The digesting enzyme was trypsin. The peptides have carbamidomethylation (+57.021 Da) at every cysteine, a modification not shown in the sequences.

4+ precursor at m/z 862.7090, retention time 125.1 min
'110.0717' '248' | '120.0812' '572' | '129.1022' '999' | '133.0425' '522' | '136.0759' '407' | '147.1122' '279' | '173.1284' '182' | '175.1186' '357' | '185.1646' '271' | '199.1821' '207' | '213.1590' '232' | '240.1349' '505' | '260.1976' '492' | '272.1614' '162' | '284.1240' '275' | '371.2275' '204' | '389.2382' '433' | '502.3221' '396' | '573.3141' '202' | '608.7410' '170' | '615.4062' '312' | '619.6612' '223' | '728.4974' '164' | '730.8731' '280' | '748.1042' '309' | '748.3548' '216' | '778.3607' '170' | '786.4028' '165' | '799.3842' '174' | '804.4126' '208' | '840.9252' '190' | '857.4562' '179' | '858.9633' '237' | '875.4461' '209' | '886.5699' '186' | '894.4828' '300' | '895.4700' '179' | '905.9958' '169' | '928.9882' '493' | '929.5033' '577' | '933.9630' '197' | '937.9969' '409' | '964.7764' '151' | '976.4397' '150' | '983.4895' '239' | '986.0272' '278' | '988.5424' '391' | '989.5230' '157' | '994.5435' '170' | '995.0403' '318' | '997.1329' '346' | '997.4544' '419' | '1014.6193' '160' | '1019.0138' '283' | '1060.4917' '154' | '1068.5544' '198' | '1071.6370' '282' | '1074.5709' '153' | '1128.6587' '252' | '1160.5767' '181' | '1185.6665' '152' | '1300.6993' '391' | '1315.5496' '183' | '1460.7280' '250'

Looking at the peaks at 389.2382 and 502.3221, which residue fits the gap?
Gap of 113.0839 observed, consistent with residue mass 113.0841 for leucine or isoleucine (L/I).

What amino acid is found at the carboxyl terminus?
Leucine or isoleucine, written L/I.

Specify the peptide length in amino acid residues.
34 residues long.

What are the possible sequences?
IVVHM[Oxidation]AHALKPGEFGLASICN[Deamidated]GGGGASALLIEKL
How sure: high, 90%

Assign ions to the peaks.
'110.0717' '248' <Imm-H> | '120.0812' '572' <Imm-F> | '129.1022' '999' <?> | '133.0425' '522' <Imm-C(cam)> | '136.0759' '407' <?> | '147.1122' '279' <?> | '173.1284' '182' <?> | '175.1186' '357' <?> | '185.1646' '271' <a2> | '199.1821' '207' <?> | '213.1590' '232' <b2> | '240.1349' '505' <?> | '260.1976' '492' <y2> | '272.1614' '162' <int(LAS)> | '284.1240' '275' <int(PGE)> | '371.2275' '204' <y3-H2O> | '389.2382' '433' <y3> | '502.3221' '396' <y4> | '573.3141' '202' <?> | '608.7410' '170' <?> | '615.4062' '312' <y5> | '619.6612' '223' <?> | '728.4974' '164' <y6> | '730.8731' '280' <y15++> | '748.1042' '309' <?> | '748.3548' '216' <?> | '778.3607' '170' <?> | '786.4028' '165' <b7-H2O> | '799.3842' '174' <?> | '804.4126' '208' <b7> | '840.9252' '190' <?> | '857.4562' '179' <b8-H2O> | '858.9633' '237' <b16++> | '875.4461' '209' <b8> | '886.5699' '186' <y8> | '894.4828' '300' <b17++> | '895.4700' '179' <?> | '905.9958' '169' <?> | '928.9882' '493' <b18-H2O++> | '929.5033' '577' <b18-NH3++> | '933.9630' '197' <?> | '937.9969' '409' <b18++> | '964.7764' '151' <?> | '976.4397' '150' <?> | '983.4895' '239' <?> | '986.0272' '278' <b19-NH3++> | '988.5424' '391' <b9> | '989.5230' '157' <?> | '994.5435' '170' <b19++> | '995.0403' '318' <b19++ isotope> | '997.1329' '346' <?> | '997.4544' '419' <?> | '1014.6193' '160' <y10> | '1019.0138' '283' <?> | '1060.4917' '154' <?> | '1068.5544' '198' <?> | '1071.6370' '282' <y11> | '1074.5709' '153' <b20++> | '1128.6587' '252' <y12> | '1160.5767' '181' <b22++> | '1185.6665' '152' <y13> | '1300.6993' '391' <y14> | '1315.5496' '183' <?> | '1460.7280' '250' <y15>

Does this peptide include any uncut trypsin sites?
n = 1; after K33.